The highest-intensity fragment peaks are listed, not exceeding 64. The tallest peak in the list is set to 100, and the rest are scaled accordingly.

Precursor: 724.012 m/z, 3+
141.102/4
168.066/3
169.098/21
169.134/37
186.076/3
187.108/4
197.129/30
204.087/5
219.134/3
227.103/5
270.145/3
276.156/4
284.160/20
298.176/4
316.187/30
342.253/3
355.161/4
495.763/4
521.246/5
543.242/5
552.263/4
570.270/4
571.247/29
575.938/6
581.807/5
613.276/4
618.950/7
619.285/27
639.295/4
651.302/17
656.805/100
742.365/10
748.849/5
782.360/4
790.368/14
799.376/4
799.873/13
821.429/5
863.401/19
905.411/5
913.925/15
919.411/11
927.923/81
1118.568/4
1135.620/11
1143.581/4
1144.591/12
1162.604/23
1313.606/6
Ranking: {"SPRDDARVYHDPSTQEPVT": "90%"}
Calculated monoisotopic mass: 2169.0087 Da | Matched intensity: 59% | Cleavages seen: 7 of 18 | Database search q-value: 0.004 | Organism: Mus musculus | Precursor neutral mass: 2169.014 Da
Explained peaks: 219.13 = y2 +VT | 316.19 = y3 +P | 571.25 = b5 | 656.81 = b11++ | 748.85 = b13++ +PS | 799.38 = b14++ +T | 863.40 = b15++ +Q | 927.92 = b16++ +E | 298.18 = y3-H2O | 790.37 = b14-H2O++ | 919.41 = b16-NH3++ | 169.13 = int. PV-CO | 197.13 = int. PV | 227.10 = int. EP | 355.16 = int. QEP | 543.24 = int. PSTQE

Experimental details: No enzymatic digestion preceded the measurement of these peptides. Spectra were acquired on Q Exactive.